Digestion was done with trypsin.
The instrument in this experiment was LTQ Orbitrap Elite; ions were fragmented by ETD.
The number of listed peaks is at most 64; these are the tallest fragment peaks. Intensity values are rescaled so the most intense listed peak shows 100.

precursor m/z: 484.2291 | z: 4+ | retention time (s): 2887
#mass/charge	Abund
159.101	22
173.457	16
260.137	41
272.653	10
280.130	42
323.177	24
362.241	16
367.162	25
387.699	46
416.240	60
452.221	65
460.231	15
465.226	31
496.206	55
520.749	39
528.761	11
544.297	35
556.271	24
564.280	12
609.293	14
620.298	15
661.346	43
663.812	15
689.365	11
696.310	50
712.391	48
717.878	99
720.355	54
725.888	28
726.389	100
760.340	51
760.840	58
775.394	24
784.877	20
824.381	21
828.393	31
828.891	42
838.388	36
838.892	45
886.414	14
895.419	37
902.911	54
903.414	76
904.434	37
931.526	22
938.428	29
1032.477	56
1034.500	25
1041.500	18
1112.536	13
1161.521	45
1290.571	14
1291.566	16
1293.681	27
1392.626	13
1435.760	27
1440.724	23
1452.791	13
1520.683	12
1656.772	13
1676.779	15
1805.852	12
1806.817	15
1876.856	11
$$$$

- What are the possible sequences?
  FDSELSQAHEETQREK
Confidence in the match: very high

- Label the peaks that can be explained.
  260.14 -> z2 | 272.65 -> z4²⁺ | 280.13 -> c2 | 323.18 -> z5²⁺ | 367.16 -> c3 | 387.70 -> z6²⁺ | 416.24 -> z3 | 452.22 -> z7²⁺ | 496.21 -> c4 | 520.75 -> z8²⁺ | 544.30 -> z4 | 556.27 -> z9²⁺ | 609.29 -> c5 | 620.30 -> z10²⁺ | 663.81 -> z11²⁺ | 720.36 -> z12²⁺ | 760.34 -> c13²⁺ | 760.84 -> c13²⁺+i | 775.39 -> z6+H | 784.88 -> z13²⁺ | 824.38 -> c7 | 828.39 -> z14²⁺ | 828.89 -> z14²⁺+i | 838.39 -> c14²⁺ | 838.89 -> c14²⁺+i | 895.42 -> c8 | 902.91 -> c15²⁺ | 903.41 -> c15²⁺+i | 904.43 -> z7+H | 1032.48 -> c9 | 1041.50 -> z8+H | 1112.54 -> z9+H | 1161.52 -> c10 | 1290.57 -> c11 | 1291.57 -> c11+i